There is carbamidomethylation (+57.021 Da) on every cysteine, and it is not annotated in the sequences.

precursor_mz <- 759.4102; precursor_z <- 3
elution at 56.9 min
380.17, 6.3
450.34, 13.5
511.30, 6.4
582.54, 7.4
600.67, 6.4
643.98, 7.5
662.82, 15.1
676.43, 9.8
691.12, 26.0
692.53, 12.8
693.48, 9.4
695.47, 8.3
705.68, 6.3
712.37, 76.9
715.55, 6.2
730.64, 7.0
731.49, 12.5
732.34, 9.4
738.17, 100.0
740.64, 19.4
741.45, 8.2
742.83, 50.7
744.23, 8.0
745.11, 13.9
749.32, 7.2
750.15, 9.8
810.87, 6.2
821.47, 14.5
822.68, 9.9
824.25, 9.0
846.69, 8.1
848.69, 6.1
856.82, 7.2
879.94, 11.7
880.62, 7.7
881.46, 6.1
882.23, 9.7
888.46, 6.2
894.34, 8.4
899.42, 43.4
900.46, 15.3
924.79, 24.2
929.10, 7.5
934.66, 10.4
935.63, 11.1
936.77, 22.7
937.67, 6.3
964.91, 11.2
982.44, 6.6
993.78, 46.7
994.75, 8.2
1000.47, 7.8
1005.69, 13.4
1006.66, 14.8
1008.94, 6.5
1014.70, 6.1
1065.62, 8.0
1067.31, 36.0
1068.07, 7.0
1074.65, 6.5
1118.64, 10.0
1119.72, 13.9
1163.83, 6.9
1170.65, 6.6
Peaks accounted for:
m/z 450.34: b8²⁺
m/z 582.54: y10²⁺
m/z 676.43: y5
m/z 712.37: y19³⁺
m/z 744.23: b14²⁺
m/z 810.87: y14²⁺
m/z 846.69: y7
m/z 899.42: b8
m/z 900.46: b8 iso1
m/z 935.63: b17²⁺
m/z 982.44: b9-H2O
m/z 993.78: y8
m/z 994.75: y8 iso1
m/z 1000.47: b9
m/z 1008.94: b18²⁺
m/z 1065.62: b19²⁺
m/z 1163.83: y10
m/z 1170.65: b11
Candidate: [Delta:H(2)C(2)]-DRAEASNETIGLFGLLRM[Oxidation]LK, low
Precursor neutral mass: 2275.209 Da

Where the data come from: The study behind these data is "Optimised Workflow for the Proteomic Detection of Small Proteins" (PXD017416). The specimen is from Bacillus subtilis subsp. subtilis str. 168. The sample: strain: 168 trp+; material: cells (intracellular proteins); extract: Lys-C digest; method: LTQ Orbitrap Elite, CID. The technique used to fragment the peptides was CID. Low-resolution MS/MS; allow 0.5 m/z on fragment masses.